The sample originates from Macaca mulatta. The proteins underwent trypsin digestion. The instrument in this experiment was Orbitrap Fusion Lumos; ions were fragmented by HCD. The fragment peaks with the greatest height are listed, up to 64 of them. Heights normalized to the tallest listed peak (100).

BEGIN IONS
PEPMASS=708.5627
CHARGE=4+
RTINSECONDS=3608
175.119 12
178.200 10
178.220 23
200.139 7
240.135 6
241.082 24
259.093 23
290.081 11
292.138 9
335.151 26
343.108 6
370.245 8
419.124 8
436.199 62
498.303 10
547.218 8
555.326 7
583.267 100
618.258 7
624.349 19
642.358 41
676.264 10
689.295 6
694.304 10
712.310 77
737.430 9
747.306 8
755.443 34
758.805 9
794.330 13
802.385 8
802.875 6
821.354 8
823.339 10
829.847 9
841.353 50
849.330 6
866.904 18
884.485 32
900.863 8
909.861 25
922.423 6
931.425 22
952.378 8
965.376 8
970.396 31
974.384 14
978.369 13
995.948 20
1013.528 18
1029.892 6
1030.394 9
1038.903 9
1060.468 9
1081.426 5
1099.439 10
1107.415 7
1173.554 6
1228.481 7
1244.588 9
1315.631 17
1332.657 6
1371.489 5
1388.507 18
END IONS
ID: KQLGAGSIEEC[Carbamidomethyl]AAKC[Carbamidomethyl]EEEEEFTC[Carbamidomethyl]R, probability 0.99
Molecular formula: C114H183N33O45S3
Calculated monoisotopic mass: 2830.2208 Da
Precursor error: +0.3 ppm
Backbone bonds with an ion: 20 of 23
Protein: Plasminogen (PLG, P12545)
Position in protein: 39-62
Organism: Macaca mulatta
Stretches of unproven order: K1-L3, G4-A5
Ions assigned: 175.119 (y1) | 200.139 (internal AK) | 240.135 (b2-NH3) | 241.082 (internal EE-H2O) | 259.093 (internal EE) | 290.081 (internal EC[Carbamidomethyl]) | 292.138 (y4^2) | 335.151 (y2) | 370.245 (b3) | 419.124 (internal EEC[Carbamidomethyl]) | 436.199 (y3) | 498.303 (b5) | 547.218 (internal KC[Carbamidomethyl]EE) | 555.326 (b6) | 583.267 (y4) | 624.349 (b7-H2O) | 642.358 (b7) | 694.304 (y5-H2O) | 712.310 (y5) | 737.430 (b8-H2O) | 755.443 (b8) | 758.805 (y11^2) | 794.330 (y12^2) | 802.385 (b15^2) | 823.339 (y6-H2O) | 829.847 (y13^2) | 841.353 (y6) | 866.904 (b16^2) | 884.485 (b9) | 900.863 (y14-H2O^2) | 909.861 (y14^2) | 922.423 (b17-H2O^2) | 931.425 (b17^2) | 952.378 (y7-H2O) | 965.376 (y15-H2O^2) | 970.396 (y7) | 974.384 (y15^2) | 995.948 (b18^2) | 1013.528 (b10) | 1029.892 (y16-H2O^2) | 1030.394 (y16-NH3^2) | 1038.903 (y16^2) | 1060.468 (b19^2) | 1081.426 (y8-H2O) | 1099.439 (y8) | 1173.554 (b11) | 1228.481 (y9) | 1244.588 (b12) | 1315.631 (b13) | 1371.489 (y10-NH3) | 1388.507 (y10)